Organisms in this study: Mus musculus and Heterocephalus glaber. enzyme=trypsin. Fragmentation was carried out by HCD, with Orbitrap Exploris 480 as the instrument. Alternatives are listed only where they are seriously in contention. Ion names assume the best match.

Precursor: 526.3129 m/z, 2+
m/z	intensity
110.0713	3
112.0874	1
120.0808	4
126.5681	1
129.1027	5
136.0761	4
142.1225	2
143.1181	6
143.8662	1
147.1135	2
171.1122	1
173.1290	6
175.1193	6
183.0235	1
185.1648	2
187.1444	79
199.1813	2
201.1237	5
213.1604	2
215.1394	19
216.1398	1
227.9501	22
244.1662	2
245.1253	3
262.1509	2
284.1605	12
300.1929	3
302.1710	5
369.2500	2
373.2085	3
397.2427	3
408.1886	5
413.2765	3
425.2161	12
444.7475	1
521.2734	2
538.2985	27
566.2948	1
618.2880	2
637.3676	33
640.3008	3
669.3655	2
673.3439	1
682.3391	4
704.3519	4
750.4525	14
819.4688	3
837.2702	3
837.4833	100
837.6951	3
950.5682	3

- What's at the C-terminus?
  That is arginine (R).

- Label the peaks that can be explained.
  175.1193,y1 +R
262.1509,y2 +S
425.2161,y3 +Y
538.2985,y4 +L
637.3676,y5 +V
750.4525,y6 +L
837.4833,y7 +S
950.5682,y8 +L
215.1394,b2 +TL
302.1710,b3 +S
245.1253,y2-NH3
408.1886,y3-NH3
521.2734,y4-NH3
819.4688,y7-H2O
284.1605,b3-H2O
397.2427,b4-H2O
187.1444,a2
173.1290,LS-CO internal
185.1648,LV-CO internal
201.1237,LS internal
213.1604,LV internal
300.1929,SLV internal
413.2765,LSLV internal
112.0874,imm R-NH3
136.0761,imm Y

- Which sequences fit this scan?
  TLSLVLYSR 0.99

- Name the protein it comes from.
  Vitamin D-binding protein (GW7_21108, G5BE53, Heterocephalus glaber), residues 42 to 50; number of other genes with the same peptide: 1.

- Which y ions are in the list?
  y1, y2, y3, y4, y5, y6, y7 and y8.

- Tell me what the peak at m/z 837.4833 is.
  Assignment for m/z 837.4833: y7, i.e. the last 7 residues (SLVLYSR), charge 1+.